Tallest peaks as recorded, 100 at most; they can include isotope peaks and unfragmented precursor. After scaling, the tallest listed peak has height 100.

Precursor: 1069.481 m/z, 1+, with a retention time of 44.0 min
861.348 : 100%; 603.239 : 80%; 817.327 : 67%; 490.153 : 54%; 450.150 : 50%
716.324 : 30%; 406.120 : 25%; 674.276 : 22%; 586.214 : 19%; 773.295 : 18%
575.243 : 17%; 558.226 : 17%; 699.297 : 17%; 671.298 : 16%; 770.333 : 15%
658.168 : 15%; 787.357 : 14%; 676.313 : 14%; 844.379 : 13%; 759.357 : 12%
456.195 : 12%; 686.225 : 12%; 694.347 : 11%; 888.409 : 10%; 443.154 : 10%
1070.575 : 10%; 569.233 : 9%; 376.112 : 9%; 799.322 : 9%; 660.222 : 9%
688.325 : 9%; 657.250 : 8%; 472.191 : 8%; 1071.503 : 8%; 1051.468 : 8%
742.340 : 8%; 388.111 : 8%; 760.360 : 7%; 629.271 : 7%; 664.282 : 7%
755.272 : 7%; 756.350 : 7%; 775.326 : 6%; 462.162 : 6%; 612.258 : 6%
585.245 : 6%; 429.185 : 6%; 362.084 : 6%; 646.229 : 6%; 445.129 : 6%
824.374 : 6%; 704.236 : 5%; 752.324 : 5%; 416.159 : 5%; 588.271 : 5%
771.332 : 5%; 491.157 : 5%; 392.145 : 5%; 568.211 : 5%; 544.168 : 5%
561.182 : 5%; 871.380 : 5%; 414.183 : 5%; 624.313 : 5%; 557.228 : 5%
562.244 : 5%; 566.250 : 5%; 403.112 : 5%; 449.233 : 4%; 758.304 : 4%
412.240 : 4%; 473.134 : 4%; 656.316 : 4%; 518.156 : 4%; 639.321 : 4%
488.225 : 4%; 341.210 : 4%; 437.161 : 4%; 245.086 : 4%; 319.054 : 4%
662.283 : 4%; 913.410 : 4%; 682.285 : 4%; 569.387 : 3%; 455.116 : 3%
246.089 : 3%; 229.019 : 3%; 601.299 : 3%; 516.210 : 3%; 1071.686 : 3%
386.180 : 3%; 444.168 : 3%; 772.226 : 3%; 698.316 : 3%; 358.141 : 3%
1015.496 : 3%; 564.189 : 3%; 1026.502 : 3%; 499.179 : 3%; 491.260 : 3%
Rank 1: DEMNILATY
How sure: firm
Could also be: n/a
Modifications: none; Matched intensity: 32%; Bonds covered: 6 of 8; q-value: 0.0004; Stretches of unproven order: D1-M3
Identified fragments: 376.112 b3 | 490.153 b4 | 603.239 b5 | 716.324 b6 | 787.357 b7 | 888.409 b8 | 449.233 y4-H2O | 473.134 b4-NH3 | 586.214 b5-NH3 | 698.316 b6-H2O | 699.297 b6-NH3 | 770.333 b7-NH3 | 871.380 b8-NH3 | 462.162 a4 | 575.243 a5 | 688.325 a6 | 759.357 a7 | 1051.468 precursor-H2O | 341.210 int. NIL | 491.157 b4 isotope | 760.360 a7 isotope | 771.332 b7-NH3 isotope

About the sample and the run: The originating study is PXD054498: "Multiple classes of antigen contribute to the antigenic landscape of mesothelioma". organism=Homo sapiens. Sample conditions: material: pleural effusion cells; clinical group: epithelioid malignant pleural mesothelioma; extract: HLA class I peptides (W6/32 immunoprecipitation). These peptides were analyzed without prior protease digestion. Tandem mass spectra were obtained on Bruker Daltonics timsTOF series.